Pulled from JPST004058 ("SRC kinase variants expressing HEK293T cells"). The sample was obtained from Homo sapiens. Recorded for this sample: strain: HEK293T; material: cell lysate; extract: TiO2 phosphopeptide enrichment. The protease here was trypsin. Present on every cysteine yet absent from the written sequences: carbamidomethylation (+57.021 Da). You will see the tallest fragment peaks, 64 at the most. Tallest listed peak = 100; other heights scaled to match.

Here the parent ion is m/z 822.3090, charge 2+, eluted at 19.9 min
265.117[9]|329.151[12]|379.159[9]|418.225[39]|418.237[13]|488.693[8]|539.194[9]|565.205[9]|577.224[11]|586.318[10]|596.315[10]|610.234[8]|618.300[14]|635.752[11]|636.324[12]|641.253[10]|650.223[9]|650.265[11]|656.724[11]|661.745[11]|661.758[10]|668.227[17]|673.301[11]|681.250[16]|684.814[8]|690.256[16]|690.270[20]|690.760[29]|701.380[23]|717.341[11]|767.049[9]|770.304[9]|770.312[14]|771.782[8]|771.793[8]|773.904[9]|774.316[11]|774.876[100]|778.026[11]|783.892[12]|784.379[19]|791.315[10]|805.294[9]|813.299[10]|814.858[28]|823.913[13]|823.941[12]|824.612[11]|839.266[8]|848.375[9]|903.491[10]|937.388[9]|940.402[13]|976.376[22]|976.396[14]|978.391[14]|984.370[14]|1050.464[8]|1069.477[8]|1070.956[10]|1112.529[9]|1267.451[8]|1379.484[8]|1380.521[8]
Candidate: TYGGCEGPDAM[Oxidation]Y[Phospho]VK (confidence 90%)
Formula: C66H99N16O27PS2 | Calculated monoisotopic mass: 1642.6045 Da | Precursor mass error: -0.6 ppm | Backbone bonds with an ion: 6 of 13 | Observed mass: 1642.603 Da
Fragment ions:
265.117	b2
379.159	b4
488.693	y8++
539.194	b5
650.223	b6-H2O
661.745	y11++
668.227	b6
681.250	y12-H2O++
690.256	y12++
771.782	y13++
805.294	y6-NH3
813.299	precursor-H2O++
976.376	y8
1379.484	y12